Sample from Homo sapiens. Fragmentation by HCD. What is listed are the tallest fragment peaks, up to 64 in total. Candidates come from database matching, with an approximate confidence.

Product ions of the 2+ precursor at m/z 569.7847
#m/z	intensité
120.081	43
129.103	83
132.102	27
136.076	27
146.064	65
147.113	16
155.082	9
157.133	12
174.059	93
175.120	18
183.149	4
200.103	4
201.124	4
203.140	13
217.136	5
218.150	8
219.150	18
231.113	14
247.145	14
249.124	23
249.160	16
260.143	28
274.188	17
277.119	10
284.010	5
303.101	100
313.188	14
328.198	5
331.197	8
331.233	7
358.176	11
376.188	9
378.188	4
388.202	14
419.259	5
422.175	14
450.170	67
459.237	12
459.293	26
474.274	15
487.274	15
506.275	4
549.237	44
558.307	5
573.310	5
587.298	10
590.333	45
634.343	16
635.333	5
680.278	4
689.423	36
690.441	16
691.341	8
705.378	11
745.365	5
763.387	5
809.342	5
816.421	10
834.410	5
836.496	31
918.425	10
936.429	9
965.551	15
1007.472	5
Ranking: {"(+42.01)-MEFVMKQAL": "99%"}
Modified residues: acetylation on the N-terminus
Calculated mass: 1137.5562 Da
Error: -1.2 ppm
Matched intensity: 63%
Cleavages seen: 8 of 8
Taxon: Homo sapiens
Residues whose order the peaks leave open: none
Matched peaks: y1 +L 132.10, y2 +A 203.14, y3 +Q 331.20, y4 +K 459.29, y5 +M 590.33, b1 +(+42.01)-M 174.06, b2 +E 303.10, b3 +F 450.17, b4 +V 549.24, b5 +M 680.28, b7 +KQ 936.43, b8 +A 1007.47, y3-H2O 313.19, y5-NH3 573.31, b7-H2O 918.43, a1 146.06, a3 422.18, int QA 200.10, int FV-CO 219.15, int FV 247.15, int EF-CO 249.12, int MK 260.14, int EF 277.12, int KQA 328.20, int EFV-H2O 358.18, int EFV 376.19, int FVM 378.19, int MKQ 388.20, int MKQA 459.24, int VMKQ 487.27, Imm-F 120.08